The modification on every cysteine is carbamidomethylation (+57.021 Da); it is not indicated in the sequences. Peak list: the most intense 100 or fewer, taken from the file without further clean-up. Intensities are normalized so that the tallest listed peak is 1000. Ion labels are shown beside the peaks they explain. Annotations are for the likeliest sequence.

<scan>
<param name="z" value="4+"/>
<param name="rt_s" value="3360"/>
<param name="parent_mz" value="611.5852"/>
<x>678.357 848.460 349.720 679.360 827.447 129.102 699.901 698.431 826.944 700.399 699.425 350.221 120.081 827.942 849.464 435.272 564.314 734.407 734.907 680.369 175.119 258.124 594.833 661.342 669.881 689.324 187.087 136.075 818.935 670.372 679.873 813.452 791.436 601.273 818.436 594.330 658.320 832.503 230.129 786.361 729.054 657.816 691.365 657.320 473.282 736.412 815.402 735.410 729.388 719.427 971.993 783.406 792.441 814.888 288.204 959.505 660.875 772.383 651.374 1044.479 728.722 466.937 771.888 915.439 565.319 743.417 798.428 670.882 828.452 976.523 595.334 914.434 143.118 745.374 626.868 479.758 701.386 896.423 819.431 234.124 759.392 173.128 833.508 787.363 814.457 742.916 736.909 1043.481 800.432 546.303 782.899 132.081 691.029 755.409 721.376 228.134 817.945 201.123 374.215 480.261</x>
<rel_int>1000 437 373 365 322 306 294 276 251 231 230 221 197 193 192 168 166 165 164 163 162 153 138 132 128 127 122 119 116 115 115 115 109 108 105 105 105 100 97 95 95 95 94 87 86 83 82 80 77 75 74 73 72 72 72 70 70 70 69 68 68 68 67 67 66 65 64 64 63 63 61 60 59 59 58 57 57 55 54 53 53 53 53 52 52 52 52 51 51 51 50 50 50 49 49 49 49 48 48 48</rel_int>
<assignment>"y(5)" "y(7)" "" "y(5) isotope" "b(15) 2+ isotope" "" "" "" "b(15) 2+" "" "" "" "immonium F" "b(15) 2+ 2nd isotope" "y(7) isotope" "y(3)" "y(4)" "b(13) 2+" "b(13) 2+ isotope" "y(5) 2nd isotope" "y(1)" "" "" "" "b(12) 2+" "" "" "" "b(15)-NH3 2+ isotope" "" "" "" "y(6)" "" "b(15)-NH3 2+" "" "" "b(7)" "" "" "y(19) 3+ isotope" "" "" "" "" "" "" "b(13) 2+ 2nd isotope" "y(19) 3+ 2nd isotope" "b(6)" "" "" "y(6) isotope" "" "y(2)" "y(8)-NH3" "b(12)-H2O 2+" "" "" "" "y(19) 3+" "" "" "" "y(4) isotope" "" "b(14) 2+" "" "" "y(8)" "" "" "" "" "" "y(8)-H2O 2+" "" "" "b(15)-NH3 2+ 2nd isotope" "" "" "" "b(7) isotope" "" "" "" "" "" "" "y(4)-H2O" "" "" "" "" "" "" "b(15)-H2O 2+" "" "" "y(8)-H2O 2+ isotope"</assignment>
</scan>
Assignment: KMKFALLKGSFSEQGINEFLR [very high, 99%]
Modified residues: none
Formula: C112H179N29O30S
Calculated mass: 2442.3093 Da
Precursor error: +1.0 ppm
Intensity explained: 48%
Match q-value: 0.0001
Observed mass: 2442.312 Da
Likely interfering peptide: AWLKEGGGDEPLNFLDPKVAQR [z=4] - b(2) 258.124, y(3) 374.215, y(4) 473.282, y(6) 698.431, y(7) 813.452, b(9) 914.434, b(10) 1043.481

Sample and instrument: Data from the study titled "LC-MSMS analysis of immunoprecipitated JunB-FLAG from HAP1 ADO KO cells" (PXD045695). Taxonomy: Homo sapiens. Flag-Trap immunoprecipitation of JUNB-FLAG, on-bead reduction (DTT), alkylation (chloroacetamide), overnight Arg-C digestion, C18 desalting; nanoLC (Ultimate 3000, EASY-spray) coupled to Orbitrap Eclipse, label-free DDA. Sample details: strain: HAP1; material: cells; genotype: ADO knockout, transfected with JUNB-FLAG plasmid; health: chronic myelogenous leukemia derived cell line; treatment: non-targeting control siRNA; dose: 25 nM siRNA; medium: IMDM; extract: JUNB-FLAG immunoprecipitation (Flag-Trap), Arg-C digest. Precursors were fragmented using HCD; instrument: Orbitrap Eclipse.